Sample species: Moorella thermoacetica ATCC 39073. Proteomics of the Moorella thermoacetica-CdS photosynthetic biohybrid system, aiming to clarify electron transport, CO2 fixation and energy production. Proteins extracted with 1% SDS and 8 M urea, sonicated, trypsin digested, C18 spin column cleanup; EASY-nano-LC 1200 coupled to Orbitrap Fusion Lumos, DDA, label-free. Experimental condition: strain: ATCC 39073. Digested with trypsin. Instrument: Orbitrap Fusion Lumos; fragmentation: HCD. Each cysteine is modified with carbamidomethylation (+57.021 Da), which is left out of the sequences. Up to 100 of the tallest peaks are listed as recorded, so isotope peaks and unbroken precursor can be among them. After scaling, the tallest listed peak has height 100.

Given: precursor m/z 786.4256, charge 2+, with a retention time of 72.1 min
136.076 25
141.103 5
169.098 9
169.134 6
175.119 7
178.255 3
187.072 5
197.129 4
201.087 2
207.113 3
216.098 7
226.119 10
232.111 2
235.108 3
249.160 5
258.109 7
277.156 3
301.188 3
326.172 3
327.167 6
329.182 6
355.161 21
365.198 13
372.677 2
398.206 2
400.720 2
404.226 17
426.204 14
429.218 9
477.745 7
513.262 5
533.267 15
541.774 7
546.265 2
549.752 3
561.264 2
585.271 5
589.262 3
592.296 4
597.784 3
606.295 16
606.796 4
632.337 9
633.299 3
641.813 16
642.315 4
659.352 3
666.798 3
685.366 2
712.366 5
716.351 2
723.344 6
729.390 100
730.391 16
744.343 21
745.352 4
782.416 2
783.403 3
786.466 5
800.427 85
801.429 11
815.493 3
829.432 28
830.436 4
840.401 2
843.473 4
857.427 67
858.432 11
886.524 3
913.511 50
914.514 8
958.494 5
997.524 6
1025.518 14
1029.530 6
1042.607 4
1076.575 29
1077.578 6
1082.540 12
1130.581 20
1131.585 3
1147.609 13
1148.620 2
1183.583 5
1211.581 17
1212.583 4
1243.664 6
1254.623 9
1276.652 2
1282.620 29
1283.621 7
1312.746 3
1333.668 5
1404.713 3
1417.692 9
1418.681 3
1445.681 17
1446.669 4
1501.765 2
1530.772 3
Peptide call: SGALITADLALEQNR
Est. probability: 0.99
Alternative assignments: none
Mods: none
Molecular formula: C66H114N20O24
Theoretical neutral mass: 1570.8315 Da
Precursor error: +3.3 ppm
Peak labels:
175.119	y1+
546.265	y4+
659.352	y5+
843.473	y7+
958.494	y8+
1029.530	y9+
1130.581	y10+
1243.664	y11+
216.098	b3+
329.182	b4+
729.390	b8+
913.511	b10+
712.366	y6-H2O+
301.188	a4+
730.391	b8+ iso1
914.514	b10+ iso1
1131.585	y10+ iso1
Probably co-isolated: RPGDFGNLPAGEAYIAPVEGTAR, charge 3, m/z 786.73; its peaks: y4+ 404.226, y5+ 533.267, y6+ 632.337, b7+ 744.343, y8+ 800.427, b8+ 857.427, b10+ 1025.518, y10+ 1076.575, b11+ 1082.540, y11+ 1147.609, b12+ 1211.581, y12+ 1276.652, b13+ 1282.620, y13+ 1333.668, y14+ 1404.713, b14+ 1445.681, y15+ 1501.765